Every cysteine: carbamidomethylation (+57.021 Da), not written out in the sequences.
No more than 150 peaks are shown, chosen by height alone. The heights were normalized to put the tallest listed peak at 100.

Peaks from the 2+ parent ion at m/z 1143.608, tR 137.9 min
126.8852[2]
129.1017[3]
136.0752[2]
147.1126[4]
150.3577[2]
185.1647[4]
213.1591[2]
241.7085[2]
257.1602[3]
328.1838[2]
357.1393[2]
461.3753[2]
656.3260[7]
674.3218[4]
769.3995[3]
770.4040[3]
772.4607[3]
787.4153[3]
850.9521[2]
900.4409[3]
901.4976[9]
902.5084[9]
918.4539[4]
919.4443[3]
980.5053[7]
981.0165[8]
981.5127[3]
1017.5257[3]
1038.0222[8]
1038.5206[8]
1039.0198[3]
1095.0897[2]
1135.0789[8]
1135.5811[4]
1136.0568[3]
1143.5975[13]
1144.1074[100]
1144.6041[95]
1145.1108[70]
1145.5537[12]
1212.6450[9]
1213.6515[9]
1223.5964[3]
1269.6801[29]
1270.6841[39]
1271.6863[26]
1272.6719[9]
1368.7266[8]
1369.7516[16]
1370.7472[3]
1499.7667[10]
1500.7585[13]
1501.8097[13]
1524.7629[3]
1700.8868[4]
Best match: IVDTGTSLMVGPVDEVRELQK
Certainty: 99%
Modified residues: none | Organism: Homo sapiens
Explained peaks: b13 (1270.6841), y11 (1269.6801), b13 isotope (1271.6863), precursor++ (1143.5975), y13 isotope (1500.7585), y13 (1499.7667), y10 (1212.6450), y7 (901.4976), y7 isotope (902.5084), y10 isotope (1213.6515), y12 (1368.7266), precursor-NH3++ (1135.0789), b7-H2O (656.3260), b9 (918.4539), y1 (147.1126), a2 (185.1647), precursor-NH3++ isotope (1135.5811), b7 (674.3218), b10 (1017.5257), y1-H2O (129.1017), b8 (787.4153), y2-H2O (257.1602), y6 (772.4607), b8-H2O (769.3995), b9-H2O (900.4409), b2 (213.1591), b3 (328.1838)

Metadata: The sample derives from Homo sapiens. Sample details: method: Q Exactive, LC-MS/MS. How were the ions fragmented? By HCD.